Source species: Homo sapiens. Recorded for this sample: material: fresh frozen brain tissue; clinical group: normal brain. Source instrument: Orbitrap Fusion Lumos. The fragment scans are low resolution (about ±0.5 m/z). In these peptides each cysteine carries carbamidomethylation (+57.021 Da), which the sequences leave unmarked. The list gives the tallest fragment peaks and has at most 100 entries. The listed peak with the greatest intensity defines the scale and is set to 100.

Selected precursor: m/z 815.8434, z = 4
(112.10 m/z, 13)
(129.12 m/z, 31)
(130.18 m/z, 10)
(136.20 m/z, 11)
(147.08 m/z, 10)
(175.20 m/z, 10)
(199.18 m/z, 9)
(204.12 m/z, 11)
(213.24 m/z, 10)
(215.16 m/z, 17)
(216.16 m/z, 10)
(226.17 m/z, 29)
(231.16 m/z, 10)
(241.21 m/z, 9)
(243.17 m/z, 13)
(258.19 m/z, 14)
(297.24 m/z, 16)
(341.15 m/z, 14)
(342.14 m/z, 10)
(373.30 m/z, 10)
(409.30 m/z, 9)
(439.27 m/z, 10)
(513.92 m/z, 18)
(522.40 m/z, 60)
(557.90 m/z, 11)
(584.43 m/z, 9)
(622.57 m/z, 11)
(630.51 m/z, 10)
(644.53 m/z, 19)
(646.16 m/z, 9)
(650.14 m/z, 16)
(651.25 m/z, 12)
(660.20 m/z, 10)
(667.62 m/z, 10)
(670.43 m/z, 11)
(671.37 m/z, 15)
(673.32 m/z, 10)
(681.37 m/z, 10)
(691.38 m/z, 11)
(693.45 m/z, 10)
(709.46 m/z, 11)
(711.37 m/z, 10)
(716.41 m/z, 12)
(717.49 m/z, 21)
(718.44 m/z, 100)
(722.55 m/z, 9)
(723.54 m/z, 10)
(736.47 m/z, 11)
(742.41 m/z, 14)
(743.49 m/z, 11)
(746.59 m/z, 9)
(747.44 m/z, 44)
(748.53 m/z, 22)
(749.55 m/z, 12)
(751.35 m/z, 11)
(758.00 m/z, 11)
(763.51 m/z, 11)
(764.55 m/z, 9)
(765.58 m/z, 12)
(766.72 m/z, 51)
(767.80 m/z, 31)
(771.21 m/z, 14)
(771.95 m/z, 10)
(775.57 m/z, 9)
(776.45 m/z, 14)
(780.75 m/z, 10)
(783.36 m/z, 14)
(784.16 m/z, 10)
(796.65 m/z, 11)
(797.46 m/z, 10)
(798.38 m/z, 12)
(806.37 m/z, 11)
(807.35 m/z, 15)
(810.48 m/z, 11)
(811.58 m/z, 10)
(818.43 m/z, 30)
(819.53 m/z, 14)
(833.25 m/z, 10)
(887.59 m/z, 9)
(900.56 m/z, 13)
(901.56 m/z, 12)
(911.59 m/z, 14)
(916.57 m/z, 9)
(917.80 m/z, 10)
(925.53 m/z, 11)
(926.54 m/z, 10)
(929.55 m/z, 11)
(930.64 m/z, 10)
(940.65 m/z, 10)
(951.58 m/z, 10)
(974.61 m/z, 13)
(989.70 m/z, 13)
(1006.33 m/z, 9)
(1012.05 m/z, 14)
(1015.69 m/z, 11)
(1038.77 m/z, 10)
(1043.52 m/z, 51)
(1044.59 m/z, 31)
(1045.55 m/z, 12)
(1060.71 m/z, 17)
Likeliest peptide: AGET[+79.9663]PSEEKKGEGDAAT[+79.9663]EQAAPQAPASSEEK
Probability: 65%
Other candidates: AGETPS[+79.9663]EEKKGEGDAAT[+79.9663]EQAAPQAPASSEEK, probability 20%; AGET[+79.9663]PS[+79.9663]EEKKGEGDAATEQAAPQAPASSEEK, probability 10%
Protein match: Neuromodulin (GAP43, P17677) | Species: Homo sapiens | Precursor neutral mass: 3259.344 Da
Fragment matches, assuming the first: y10(2+) = 522.40, y10 = 1043.52, y7 = 747.44, y10+i = 1044.59, b2 = 129.12, y8 = 818.43, b21-98(2+) = 1060.71, b8-98 = 783.36, b4-98 = 341.15, b3 = 258.19, b18(2+) = 974.61, b18-98(2+) = 925.53, y1 = 147.08